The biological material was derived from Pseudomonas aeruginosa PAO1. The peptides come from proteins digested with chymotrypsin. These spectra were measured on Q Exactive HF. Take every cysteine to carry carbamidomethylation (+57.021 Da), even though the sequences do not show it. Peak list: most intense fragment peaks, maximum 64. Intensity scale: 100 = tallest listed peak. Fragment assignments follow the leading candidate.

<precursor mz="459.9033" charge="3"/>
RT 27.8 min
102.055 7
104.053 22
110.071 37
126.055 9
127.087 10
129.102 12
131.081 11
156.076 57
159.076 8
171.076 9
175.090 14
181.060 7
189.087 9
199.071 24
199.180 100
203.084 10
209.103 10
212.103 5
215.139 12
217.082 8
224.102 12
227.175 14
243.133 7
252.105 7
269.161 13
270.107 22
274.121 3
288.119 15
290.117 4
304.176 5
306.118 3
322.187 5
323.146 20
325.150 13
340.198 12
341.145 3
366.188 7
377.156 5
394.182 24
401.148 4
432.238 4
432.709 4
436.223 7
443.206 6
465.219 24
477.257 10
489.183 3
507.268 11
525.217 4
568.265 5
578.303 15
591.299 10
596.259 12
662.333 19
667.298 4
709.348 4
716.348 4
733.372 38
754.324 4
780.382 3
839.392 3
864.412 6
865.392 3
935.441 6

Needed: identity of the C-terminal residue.
It is histidine (H).

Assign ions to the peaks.
156.076,y(1) +H
269.161,y(2) +L
340.198,y(3) +A
477.257,y(4) +H
591.299,y(5) +N
662.333,y(6) +A
733.372,y(7) +A
864.412,y(8) +M
432.709,y(8)^2
935.441,y(9) +A
227.175,b(2) +LI
322.187,y(3)-H2O
716.348,y(7)-NH3
199.180,a(2)
131.081,int SA-CO
159.076,int SA
175.090,int AM-CO
189.087,int ES-CO
199.071,int ES-H2O
203.084,int AM
209.103,int HA
215.139,int IE-CO
217.082,int ES
243.133,int IE
270.107,int ESA-H2O
274.121,int AMA
288.119,int ESA
290.117,int SAM
323.146,int ANH
394.182,int AANH
102.055,Imm-E
104.053,Imm-M
110.071,Imm-H

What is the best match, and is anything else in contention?
LIESAMAANHALH
Confidence in the match: almost certain
Runners-up: nothing close